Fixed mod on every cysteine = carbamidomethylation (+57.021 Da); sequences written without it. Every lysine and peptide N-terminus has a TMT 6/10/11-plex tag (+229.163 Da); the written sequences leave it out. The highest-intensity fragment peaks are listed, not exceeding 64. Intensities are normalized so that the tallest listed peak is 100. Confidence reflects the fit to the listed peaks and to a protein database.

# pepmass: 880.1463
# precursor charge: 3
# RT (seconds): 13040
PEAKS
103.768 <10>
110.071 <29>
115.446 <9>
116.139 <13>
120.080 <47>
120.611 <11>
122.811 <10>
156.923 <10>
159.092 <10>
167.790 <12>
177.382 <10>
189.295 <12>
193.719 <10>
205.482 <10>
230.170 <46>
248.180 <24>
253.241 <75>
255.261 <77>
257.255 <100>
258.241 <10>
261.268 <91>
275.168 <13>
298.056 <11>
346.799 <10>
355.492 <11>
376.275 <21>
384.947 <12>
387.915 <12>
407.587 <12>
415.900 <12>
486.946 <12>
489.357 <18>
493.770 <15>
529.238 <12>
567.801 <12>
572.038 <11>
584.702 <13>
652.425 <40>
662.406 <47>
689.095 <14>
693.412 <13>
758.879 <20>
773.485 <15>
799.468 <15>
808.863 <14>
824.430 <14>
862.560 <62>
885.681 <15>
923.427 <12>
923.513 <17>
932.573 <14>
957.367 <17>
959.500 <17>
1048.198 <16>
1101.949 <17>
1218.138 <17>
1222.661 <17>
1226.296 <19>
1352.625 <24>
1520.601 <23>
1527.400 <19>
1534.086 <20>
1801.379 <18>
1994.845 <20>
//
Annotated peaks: 110.071: immonium H, 120.080: immonium F, 159.092: immonium W, 230.170: tag ion, 376.275: y1+, 489.357: y2+, 652.425: y3+, 662.406: b4+, 799.468: b5+, 862.560: y5+, 959.500: b6+
Possible sequences:
1. VGLYHCLQEWFNPLYLK 0.90
Molecular formula: C121[13C]8H190N26[15N]2O29S
Calculated mass: 2637.4183 Da
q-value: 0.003
Neutral mass: 2637.417 Da

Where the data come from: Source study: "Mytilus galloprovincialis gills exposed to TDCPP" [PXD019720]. Material from Mytilus galloprovincialis was analysed. Recorded for this sample: run type: fraction series; material: gills; mixed conditions: control, solvent control (acetone) and TDCPP 10 µg/L at 7 and 28 days; extract: high pH reversed-phase peptide fraction; fraction: fraction 8. The digest was prepared with trypsin. The spectra were recorded on LTQ Orbitrap Elite.